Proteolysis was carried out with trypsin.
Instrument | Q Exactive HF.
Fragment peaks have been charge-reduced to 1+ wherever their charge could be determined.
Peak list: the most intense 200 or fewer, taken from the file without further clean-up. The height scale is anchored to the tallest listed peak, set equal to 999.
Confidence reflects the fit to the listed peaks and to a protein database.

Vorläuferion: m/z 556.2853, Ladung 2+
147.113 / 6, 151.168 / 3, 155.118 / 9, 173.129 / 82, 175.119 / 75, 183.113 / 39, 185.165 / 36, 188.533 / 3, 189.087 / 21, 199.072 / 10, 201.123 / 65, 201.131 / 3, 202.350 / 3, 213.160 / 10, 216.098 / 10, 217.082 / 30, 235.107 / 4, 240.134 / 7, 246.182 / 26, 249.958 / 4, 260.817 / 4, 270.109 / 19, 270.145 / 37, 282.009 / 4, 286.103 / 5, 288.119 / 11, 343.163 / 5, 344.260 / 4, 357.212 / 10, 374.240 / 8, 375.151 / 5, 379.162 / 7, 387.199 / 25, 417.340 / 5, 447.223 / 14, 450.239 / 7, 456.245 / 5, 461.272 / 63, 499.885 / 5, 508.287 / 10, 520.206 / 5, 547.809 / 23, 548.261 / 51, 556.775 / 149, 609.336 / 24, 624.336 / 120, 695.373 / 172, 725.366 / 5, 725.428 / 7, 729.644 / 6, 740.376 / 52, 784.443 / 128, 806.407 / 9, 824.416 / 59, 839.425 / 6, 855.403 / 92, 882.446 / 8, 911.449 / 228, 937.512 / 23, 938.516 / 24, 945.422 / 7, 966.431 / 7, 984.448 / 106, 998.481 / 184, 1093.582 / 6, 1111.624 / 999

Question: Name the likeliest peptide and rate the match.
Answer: LSSEAYSQVK 0.99

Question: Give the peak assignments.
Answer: y(1) 147.113, a(2) 173.129, b(2)-H2O 183.113, b(2) 201.123, y(2) 246.182, int SEA-H2O 270.109, b(3)-H2O 270.145, int SEA 288.119, y(3)-NH3 357.212, y(3) 374.240, int SSEA 375.151, int YSQ 379.162, y(8)-H2O^2 447.223, y(4) 461.272, y(5) 624.336, y(6) 695.373, y(7)-H2O 806.407, y(7) 824.416, y(8) 911.449, y(9) 998.481

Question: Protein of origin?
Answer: RNA cytosine C(5)-methyltransferase NSUN2 (Nsun2, Q1HFZ0), residues 640 to 649.